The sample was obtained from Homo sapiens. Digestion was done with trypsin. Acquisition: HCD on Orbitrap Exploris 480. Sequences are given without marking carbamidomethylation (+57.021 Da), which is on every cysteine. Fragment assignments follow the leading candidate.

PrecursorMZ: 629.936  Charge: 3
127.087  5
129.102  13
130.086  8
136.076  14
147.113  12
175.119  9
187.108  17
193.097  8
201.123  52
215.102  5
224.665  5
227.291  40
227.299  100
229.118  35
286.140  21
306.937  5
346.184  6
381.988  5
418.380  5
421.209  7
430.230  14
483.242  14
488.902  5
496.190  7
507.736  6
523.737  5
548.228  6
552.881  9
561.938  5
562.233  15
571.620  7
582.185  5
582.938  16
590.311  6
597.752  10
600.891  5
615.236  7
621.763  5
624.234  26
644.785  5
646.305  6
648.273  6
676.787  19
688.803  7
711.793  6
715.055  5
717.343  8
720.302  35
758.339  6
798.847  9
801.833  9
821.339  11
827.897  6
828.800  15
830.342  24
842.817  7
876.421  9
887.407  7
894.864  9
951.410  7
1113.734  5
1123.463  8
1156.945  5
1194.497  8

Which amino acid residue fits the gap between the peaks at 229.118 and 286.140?
Between the peaks lies a gap of 57.022, matching glycine (G), for which the residue mass is 57.021.

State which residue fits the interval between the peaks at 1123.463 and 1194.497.
The gap equals 71.034 and corresponds to alanine (A), which has a residue mass of 71.037.

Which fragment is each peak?
y1 +R (175.12); y3 +NG (346.18); y4 +H (483.24); y5 +Y (646.31); y6 +A (717.34); y8 +SM[+15.9949] (951.41); y10 +GD (1123.46); y10++ (562.23); y11 +A (1194.50); y11++ (597.75); y12++ +T (648.27); y13++ +G (676.79); y14++ +S (720.30); y15++ +Y (801.83); y16++ +G (830.34); y17++ +E (894.86); b2 +VE (229.12); b3 +G (286.14); y8-CH4SO (887.41); y13-CH4SO++ (644.79); y14-NH3++ (711.79); y16-H2O++ (821.34); a2 (201.12); imm(Y) (136.08)

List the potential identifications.
VEGYSGTAGDSM[+15.9949]AYHNGR
Certainty: high, 99%